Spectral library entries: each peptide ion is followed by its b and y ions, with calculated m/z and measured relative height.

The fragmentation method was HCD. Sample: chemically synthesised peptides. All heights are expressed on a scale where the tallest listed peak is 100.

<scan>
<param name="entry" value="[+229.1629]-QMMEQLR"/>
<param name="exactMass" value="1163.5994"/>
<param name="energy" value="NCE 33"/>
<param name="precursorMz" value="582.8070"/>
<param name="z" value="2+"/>
<mzs>175.119 288.203 358.229 416.262 489.269 545.304 620.310 676.345 749.352 807.385 877.411 990.495</mzs>
<intensities>100 9 47 38 36 4 35 11 41 21 39 13</intensities>
<ion>"y1" "y2" "b1" "y3" "b2" "y4" "b3" "y5" "b4" "y6" "b5" "b6"</ion>
</scan>

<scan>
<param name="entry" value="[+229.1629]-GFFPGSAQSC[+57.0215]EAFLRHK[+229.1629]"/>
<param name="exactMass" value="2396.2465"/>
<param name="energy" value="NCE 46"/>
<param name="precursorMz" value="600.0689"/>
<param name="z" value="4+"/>
<mzs>257.171 287.192 335.222 376.276 391.764 434.260 465.298 500.816 513.335 565.338 581.328 645.353 669.436 678.381 688.869 735.403 752.898 788.417 822.435 893.472 1129.668</mzs>
<intensities>4 27 2 27 3 89 4 14 22 7 100 8 1 2 15 21 2 1 10 3 1</intensities>
<ion>"y2^2+" "b1" "y3^2+" "y1" "y4^2+" "b2" "y5^2+" "y6^2+" "y2" "y7^2+" "b3" "y8^2+" "y3" "b4" "y9^2+" "b5" "y10^2+" "y11^2+" "b6" "b7" "y7"</ion>
</scan>

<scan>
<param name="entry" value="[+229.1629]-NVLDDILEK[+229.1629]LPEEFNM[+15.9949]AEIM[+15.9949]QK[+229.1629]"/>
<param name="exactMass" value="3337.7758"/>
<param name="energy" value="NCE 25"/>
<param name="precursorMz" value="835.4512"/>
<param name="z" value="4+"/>
<mzs>326.189 376.276 382.731 447.252 482.770 504.334 556.288 613.310 651.370 671.393 749.948 764.454 786.419 806.490 864.413 893.496 899.504 919.537 984.059 1012.588 1057.593 1114.614 1188.132 1223.651 1288.172 1344.714</mzs>
<intensities>8 18 16 4 4 26 3 4 38 2 26 25 10 100 5 14 6 13 17 3 19 15 16 10 21 4</intensities>
<ion>"y3^2+" "y1" "y4^2+" "y5^2+" "y6^2+" "y2" "y7^2+" "y8^2+" "y3" "b4" "b9^2+" "y4" "b5" "b10^2+" "y12^2+" "y5" "b6" "b12^2+" "b13^2+" "b7" "b14^2+" "b15^2+" "b16^2+" "b17^2+" "b18^2+" "b19^2+"</ion>
</scan>

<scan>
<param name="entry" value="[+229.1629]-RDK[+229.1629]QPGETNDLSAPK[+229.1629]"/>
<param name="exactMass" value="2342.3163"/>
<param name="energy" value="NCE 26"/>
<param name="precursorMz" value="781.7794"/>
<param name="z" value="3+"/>
<mzs>376.276 473.328 493.811 501.298 544.366 631.398 635.369 679.362 685.893 742.915 744.482 800.428 856.970 900.486 922.020 936.005 979.533 1074.599</mzs>
<intensities>5 33 10 22 13 18 20 5 3 5 41 100 20 12 36 31 7 8</intensities>
<ion>"y1" "y2" "b4^2+" "b2" "y3" "y4" "b7^2+" "y11^2+" "b8^2+" "b9^2+" "y5" "b10^2+" "b11^2+" "b12^2+" "y13^2+" "b13^2+" "y14^2+" "y8"</ion>
</scan>

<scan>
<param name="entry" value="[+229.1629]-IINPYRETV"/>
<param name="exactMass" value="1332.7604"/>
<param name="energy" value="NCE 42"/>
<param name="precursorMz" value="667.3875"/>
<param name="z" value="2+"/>
<mzs>118.086 219.134 343.254 456.338 493.803 504.278 558.324 570.381 608.848 764.394 830.497 878.437 991.521</mzs>
<intensities>4 7 54 37 11 5 3 100 4 18 9 10 22</intensities>
<ion>"y1" "y2" "b1" "b2" "b6^2+" "y4" "b7^2+" "b3" "b8^2+" "y6" "b5" "y7" "y8"</ion>
</scan>

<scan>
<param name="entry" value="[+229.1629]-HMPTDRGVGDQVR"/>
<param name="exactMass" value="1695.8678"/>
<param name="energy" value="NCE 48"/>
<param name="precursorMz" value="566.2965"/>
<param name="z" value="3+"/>
<mzs>175.119 184.118 249.638 274.187 367.229 402.246 443.746 484.253 498.270 517.273 574.294 600.310 648.322 665.830 673.363 712.351 730.384 811.397</mzs>
<intensities>100 13 3 8 100 60 9 4 45 5 19 5 16 3 3 5 22 6</intensities>
<ion>"y1" "b1^2+" "b2^2+" "y2" "b1" "y3" "y8^2+" "b6^2+" "b2" "y4" "y5" "y11^2+" "b10^2+" "y12^2+" "y6" "b11^2+" "y7" "b5"</ion>
</scan>